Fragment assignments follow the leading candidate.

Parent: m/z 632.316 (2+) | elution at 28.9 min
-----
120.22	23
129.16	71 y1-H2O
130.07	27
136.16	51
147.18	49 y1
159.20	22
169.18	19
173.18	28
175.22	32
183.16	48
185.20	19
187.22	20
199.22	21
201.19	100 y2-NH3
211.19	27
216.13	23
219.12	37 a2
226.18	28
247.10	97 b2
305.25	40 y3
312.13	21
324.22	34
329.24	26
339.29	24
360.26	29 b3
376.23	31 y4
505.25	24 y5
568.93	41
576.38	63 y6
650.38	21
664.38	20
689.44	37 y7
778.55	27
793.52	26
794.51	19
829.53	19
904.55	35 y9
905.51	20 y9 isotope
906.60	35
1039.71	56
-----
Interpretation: MDLSQIAEASAK
ID confidence: 99%
Monoisotopic mass: 1262.6177 Da
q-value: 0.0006
Species: Apis mellifera
Order taken from the database: M1-D2, S4-Q5, S10-A11

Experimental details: The sample was sourced from Apis mellifera. Digestion protease: trypsin. Fragment spectra were generated by HCD and measured on Orbitrap Exploris 240. MS2 resolution: low (0.5 m/z tolerance).